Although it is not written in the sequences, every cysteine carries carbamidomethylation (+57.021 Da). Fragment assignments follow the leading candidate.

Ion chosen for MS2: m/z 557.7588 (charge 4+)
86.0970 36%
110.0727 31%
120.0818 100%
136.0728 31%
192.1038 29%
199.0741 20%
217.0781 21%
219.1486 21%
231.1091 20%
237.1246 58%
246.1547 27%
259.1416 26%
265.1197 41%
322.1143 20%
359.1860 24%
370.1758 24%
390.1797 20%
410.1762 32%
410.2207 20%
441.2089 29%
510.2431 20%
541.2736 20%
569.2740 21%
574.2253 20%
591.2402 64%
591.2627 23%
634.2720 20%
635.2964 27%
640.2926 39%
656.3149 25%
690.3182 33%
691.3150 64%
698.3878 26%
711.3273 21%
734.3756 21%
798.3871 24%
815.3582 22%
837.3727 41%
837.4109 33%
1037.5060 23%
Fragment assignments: y3 +HAY = 390.1797, y5 +SN = 591.2627, y6 +V = 690.3182, y7 +F = 837.3727, y9 +SL = 1037.5060, b2 +YT = 265.1197, b6 = 634.2720, y5-NH3 = 574.2253, y9-H2O^2+ = 510.2431, b9-H2O = 815.3582, a2 = 237.1246, int SNHA = 410.1762, int PSGQA = 441.2089, immonium L/I = 86.0970, immonium H = 110.0727, immonium F = 120.0818, immonium Y = 136.0728
Peptide candidates:
- YTPSGQAGAAASESLFVSNHAY (probable, 90%)
Elemental formula: C98H142N26O34 | Precursor mass error: -5.4 ppm | Intensity explained: 48% | Source protein: Fructose-bisphosphate aldolase A (ALDOA, P04075) | Organism: Homo sapiens | Neutral mass: 2227.006 Da | Stretches of unproven order: Y1-T2, P3-Q6, A7-E13, S14-L15, S18-N19, H20-Y22

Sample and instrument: organism=Homo sapiens. Digest: trypsin. Run on TripleTOF 5600.